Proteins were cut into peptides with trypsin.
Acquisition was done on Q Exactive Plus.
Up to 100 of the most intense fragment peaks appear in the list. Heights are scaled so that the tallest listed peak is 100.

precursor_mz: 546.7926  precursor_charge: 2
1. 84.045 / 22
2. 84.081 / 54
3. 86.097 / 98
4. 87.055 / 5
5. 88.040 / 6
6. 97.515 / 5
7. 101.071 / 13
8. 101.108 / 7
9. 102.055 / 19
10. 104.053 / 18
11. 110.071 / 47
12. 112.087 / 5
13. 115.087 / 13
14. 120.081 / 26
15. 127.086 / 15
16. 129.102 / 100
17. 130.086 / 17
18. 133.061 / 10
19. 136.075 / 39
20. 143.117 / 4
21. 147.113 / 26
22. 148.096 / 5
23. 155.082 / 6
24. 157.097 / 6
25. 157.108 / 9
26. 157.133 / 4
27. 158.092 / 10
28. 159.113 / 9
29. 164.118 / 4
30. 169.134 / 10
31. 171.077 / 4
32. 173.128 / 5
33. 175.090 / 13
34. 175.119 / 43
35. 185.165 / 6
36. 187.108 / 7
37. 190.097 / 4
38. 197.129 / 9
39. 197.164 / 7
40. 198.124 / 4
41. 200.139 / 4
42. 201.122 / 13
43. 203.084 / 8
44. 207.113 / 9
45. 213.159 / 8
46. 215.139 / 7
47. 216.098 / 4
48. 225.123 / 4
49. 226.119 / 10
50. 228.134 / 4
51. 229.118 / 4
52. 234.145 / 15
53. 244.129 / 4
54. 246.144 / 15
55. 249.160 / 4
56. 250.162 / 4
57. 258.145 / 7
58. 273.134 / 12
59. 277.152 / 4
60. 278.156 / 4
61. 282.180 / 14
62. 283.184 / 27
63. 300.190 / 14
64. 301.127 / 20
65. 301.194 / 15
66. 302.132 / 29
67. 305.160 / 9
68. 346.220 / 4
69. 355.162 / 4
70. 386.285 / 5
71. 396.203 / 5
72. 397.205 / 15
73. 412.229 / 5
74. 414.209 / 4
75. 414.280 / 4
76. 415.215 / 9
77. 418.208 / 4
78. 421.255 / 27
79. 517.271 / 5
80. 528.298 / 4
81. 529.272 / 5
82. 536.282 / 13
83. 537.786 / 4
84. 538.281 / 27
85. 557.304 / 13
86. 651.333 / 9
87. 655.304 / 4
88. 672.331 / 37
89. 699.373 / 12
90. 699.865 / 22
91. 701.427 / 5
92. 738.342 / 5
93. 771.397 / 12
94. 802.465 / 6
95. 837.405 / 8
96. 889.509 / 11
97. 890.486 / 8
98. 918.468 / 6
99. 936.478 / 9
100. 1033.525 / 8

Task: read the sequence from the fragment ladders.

At charge 2+, a precursor m/z of 546.7926 gives a neutral mass of 1091.571 Da.

Start at 19.018 (water plus a proton) and follow the y series from the C-terminus:
y1 175.119: +156.101 = R
y3 421.255: +246.136 = a gap that could be F + V
y4 536.282: +115.027 = D
y6 738.342: +202.060 = a gap that could be A + M, or C + V, or D + S
y7 837.405: +99.063 = V
y8 936.478: +99.073 = V
From the last y ion to the whole peptide (MH+): 156.10 = R

Beginning at a proton (1.007), read the b ions from the N-terminus:
b? 557.304: +556.297 = unidentified residues
b? 672.331: +115.027 = D
b? 771.397: +99.066 = V
b? 918.468: +147.071 = F
Subtract the last b ion from the whole peptide (MH+, less water): 156.10 = R

What the steps support is RVV[gap 202.060]DVFR; they leave the rest open.

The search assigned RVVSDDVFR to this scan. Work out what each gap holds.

- SD: calculated 202.059, observed 202.060
Whole peptide: calculated 1091.572 Da, measured 1091.571.

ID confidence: very high
Assigned peaks:
imm(D): 88.040
imm(R-NH3): 112.087
imm(F): 120.081
y1-H2O: 157.108
y1-NH3: 158.092
y1: 175.119
y2-NH3: 305.160
y3: 421.255
y4: 536.282
precursor-H2O++: 537.786
precursor-NH3++: 538.281
b5: 557.304
b6-NH3: 655.304
b6: 672.331
y6: 738.342
b7: 771.397
y7: 837.405
b8: 918.468
y8: 936.478